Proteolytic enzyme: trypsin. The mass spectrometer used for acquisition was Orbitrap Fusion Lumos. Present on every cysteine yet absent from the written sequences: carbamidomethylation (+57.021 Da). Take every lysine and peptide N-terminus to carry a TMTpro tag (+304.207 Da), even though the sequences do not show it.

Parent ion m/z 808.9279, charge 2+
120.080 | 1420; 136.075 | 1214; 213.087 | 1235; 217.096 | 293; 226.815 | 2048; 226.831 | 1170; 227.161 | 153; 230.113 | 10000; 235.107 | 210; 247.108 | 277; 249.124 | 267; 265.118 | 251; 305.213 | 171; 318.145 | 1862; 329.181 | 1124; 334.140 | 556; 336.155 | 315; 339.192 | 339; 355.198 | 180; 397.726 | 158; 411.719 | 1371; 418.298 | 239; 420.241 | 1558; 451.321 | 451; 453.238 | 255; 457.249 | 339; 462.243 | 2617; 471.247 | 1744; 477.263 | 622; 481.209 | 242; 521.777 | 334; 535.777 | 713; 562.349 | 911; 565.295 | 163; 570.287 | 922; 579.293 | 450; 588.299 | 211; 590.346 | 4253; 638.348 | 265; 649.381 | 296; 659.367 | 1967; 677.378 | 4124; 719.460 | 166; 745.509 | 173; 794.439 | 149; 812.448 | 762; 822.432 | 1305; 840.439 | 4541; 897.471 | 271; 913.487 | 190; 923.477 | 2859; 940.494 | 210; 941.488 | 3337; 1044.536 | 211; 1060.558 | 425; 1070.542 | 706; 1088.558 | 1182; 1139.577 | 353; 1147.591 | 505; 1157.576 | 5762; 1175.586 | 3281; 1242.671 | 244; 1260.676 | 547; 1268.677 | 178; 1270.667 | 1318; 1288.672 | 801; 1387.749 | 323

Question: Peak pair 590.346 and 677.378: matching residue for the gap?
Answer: Observed difference: 87.032. Matching residue: serine (S). Residue mass: 87.032.

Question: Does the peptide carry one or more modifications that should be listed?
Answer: No modifications to list.

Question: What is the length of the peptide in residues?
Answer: 12 residues in total.

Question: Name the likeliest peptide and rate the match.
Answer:
#1 DGISYTFSIVPN	secure, 99%

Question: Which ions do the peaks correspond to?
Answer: 120.080 is imm. F; 136.075 is imm. Y; 213.087 is y2-NH3; 217.096 is internal FS-H2O; 230.113 is y2; 235.107 is internal FS; 247.108 is internal YT-H2O; 249.124 is internal TF; 265.118 is internal YT; 305.213 is cleaved tag; 318.145 is internal TFS-H2O; 329.181 is y3; 336.155 is internal TFS; 420.241 is b1; 477.263 is b2; 562.349 is a3; 590.346 is b3; 649.381 is a4; 659.367 is b4-H2O; 677.378 is b4; 812.448 is a5; 822.432 is b5-H2O; 840.439 is b5; 913.487 is a6; 923.477 is b6-H2O; 941.488 is b6; 1060.558 is a7; 1070.542 is b7-H2O; 1088.558 is b7; 1147.591 is a8; 1157.576 is b8-H2O; 1175.586 is b8; 1260.676 is a9; 1270.667 is b9-H2O; 1288.672 is b9; 1387.749 is b10

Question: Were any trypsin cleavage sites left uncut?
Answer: Zero.

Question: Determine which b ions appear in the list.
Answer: b1, b2, b3, b4, b5, b6, b7, b8, b9 and b10.